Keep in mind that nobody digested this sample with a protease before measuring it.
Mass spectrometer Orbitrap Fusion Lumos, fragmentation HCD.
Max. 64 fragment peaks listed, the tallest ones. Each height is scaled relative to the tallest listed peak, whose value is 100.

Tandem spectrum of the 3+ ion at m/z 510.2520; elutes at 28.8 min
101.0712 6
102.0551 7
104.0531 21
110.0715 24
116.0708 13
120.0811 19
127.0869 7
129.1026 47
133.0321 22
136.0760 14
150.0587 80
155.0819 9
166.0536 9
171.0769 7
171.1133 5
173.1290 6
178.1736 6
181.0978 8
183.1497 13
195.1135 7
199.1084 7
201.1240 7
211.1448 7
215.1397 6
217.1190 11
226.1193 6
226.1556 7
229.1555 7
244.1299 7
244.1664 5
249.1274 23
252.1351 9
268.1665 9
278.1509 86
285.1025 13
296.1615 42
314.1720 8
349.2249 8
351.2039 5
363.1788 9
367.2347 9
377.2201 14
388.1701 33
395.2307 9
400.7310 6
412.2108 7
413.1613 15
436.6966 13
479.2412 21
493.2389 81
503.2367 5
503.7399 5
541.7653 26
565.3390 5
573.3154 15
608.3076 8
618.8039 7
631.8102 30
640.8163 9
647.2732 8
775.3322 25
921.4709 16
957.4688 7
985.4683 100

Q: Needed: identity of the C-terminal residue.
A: M, methionine.

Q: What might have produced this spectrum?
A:
1. M[Oxidation]HQPHQPLPPTVM [0.98]

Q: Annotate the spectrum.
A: 150.0587 y1 | 249.1274 y2 | 285.1025 b2 | 413.1613 b3 | 647.2732 b5 | 775.3322 b6 | 388.1701 b6(2+) | 436.6966 b7(2+) | 985.4683 b8 | 493.2389 b8(2+) | 541.7653 b9(2+) | 640.8163 b11(2+) | 921.4709 b8-CH4SO | 631.8102 b11-H2O(2+) | 957.4688 a8 | 171.1133 int. PT-CO | 173.1290 int. TV-CO | 181.0978 int. PT-H2O | 183.1497 int. PL-CO | 195.1135 int. PP | 199.1084 int. PT | 201.1240 int. TV | 211.1448 int. PL | 226.1193 int. QP | 278.1509 int. PPT-H2O | 296.1615 int. PPT | 363.1788 int. HQP | 395.2307 int. PPTV | 573.3154 int. PHQPL | 101.0712 immonium Q | 104.0531 immonium M | 110.0715 immonium H